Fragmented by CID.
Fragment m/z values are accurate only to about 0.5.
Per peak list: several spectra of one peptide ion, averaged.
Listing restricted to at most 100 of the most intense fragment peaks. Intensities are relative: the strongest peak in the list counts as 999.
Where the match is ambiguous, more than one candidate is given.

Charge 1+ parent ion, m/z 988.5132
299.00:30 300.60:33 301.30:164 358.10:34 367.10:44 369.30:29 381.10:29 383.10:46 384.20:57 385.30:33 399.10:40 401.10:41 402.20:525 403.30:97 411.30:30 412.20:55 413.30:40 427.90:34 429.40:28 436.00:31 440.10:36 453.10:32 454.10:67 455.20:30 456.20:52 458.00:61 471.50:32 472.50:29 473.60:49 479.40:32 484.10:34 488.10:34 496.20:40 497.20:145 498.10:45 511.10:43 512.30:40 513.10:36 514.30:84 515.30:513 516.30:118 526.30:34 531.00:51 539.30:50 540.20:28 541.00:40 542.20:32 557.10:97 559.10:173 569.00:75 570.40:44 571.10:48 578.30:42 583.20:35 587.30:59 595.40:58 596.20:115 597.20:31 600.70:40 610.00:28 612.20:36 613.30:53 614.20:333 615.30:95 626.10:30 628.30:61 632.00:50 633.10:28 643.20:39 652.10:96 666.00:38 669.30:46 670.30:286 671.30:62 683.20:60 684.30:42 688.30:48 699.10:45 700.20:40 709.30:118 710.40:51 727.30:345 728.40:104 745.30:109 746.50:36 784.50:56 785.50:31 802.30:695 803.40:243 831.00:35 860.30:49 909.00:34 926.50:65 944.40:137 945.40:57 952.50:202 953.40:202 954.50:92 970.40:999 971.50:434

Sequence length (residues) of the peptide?
Its length is 10 residues.

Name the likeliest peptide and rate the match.
GEGMVLTGPK
Est. probability: 0.98
Other candidates: none in contention

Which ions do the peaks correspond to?
m/z 970.40: prec-H2O
m/z 802.30: y8
m/z 402.20: y4
m/z 515.30: y5
m/z 727.30: b8-H2O
m/z 614.20: y6
m/z 670.30: b7-H2O
m/z 803.40: y8 isotope
m/z 559.10: a6
m/z 301.30: y3
m/z 497.20: y5-H2O
m/z 516.30: y5 isotope
m/z 596.20: y6-H2O
m/z 745.30: b8 or y7
m/z 728.40: b8-H2O isotope
m/z 403.30: y4 isotope
m/z 615.30: y6 isotope
m/z 671.30: b7-H2O isotope
m/z 498.10: y5-H2O isotope
m/z 597.20: y6-H2O isotope

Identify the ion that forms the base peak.
Identity of m/z 970.40: prec-H2O - the whole peptide after loss of water.

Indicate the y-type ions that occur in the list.
y3, y4, y5, y6 and y8.